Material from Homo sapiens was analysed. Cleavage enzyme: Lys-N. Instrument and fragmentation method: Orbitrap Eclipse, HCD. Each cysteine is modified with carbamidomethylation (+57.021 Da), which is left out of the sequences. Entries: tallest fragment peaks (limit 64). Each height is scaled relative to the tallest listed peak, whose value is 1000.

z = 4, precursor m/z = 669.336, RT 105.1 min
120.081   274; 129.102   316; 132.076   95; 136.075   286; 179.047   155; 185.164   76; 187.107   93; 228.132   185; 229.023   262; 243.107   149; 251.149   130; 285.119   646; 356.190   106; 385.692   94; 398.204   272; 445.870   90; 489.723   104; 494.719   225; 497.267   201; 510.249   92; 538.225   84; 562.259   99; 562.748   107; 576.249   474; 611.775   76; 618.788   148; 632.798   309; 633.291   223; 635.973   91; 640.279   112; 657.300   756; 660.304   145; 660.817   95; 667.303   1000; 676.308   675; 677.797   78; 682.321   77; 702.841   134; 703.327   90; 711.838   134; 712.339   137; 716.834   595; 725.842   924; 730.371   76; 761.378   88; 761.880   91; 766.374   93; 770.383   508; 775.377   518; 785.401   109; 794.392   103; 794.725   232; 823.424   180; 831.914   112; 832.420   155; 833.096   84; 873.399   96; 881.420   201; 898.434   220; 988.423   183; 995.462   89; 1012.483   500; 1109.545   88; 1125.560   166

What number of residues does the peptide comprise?
Length: 22 residues.

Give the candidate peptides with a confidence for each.
KRMPCAEDYLSVVLNQLCVLHE - 0.99

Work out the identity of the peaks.
667.303  b(11)-H2O²⁺
725.842  b(12)²⁺
657.300  y(5)
676.308  b(11)²⁺
285.119  y(2)
716.834  b(12)-H2O²⁺
775.377  b(13)²⁺
770.383  y(6)
1012.483  y(8)
576.249  b(9)²⁺
632.798  b(10)²⁺
136.075  imm(Y)
398.204  y(3)
494.719  b(8)²⁺
898.434  y(7)
497.267  y(4)
881.420  y(7)-NH3
228.132  int LN
988.423  b(8)
1125.560  y(9)
832.420  b(14)²⁺ 13C
243.107  int NQ
251.149  int LH
831.914  b(14)²⁺
356.190  int LNQ
873.399  b(7)
385.692  y(6)²⁺
187.107  int SV
766.374  b(13)-H2O²⁺
510.249  int CVLH
995.462  y(8)-NH3

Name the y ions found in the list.
y2, y3, y4, y5, y6, y7, y8 and y9.

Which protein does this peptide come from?
Albumin (ALB, P02768), residues 468 to 489.

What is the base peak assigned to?
Identity of m/z 667.303: b(11)-H2O²⁺ - the first 11 residues (KRMPCAEDYLS), charge 2+ after loss of water.

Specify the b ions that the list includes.
b7, b8, b9, b10, b11, b12, b13 and b14.